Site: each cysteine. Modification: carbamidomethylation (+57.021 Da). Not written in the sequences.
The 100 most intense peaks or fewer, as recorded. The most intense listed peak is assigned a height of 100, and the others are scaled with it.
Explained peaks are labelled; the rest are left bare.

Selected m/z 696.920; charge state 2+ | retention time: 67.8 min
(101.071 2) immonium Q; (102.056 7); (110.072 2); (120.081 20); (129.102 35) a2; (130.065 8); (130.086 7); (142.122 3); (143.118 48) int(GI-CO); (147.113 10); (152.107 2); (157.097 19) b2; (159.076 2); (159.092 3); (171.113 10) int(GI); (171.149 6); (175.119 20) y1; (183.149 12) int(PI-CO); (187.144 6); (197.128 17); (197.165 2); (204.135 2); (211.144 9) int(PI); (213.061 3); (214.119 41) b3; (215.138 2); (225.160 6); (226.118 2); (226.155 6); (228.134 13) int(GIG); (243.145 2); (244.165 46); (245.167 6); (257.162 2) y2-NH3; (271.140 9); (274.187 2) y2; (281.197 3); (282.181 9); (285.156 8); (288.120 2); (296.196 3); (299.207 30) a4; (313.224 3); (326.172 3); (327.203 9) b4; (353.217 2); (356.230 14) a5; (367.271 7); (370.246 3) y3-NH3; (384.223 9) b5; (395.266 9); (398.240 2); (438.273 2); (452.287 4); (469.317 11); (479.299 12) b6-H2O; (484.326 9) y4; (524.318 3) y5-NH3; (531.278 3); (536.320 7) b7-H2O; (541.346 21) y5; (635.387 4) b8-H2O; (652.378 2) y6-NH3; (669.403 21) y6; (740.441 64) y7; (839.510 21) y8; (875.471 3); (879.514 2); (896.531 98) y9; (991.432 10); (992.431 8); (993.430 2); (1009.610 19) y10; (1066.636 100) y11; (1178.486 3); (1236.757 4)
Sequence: GVGIGLGVAQGPIVR
Probability: 0.99
Could also be: -
Modified residues: none
Observed mass: 1391.825 Da
Order not fixed by the main ion series: G1-V2, P12-I13

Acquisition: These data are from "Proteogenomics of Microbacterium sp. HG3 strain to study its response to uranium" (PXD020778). This sample is of Microbacterium sp. origin. The sample: strain: HG3. The protein sample was treated with trypsin for digestion. The instrument was Q Exactive HF.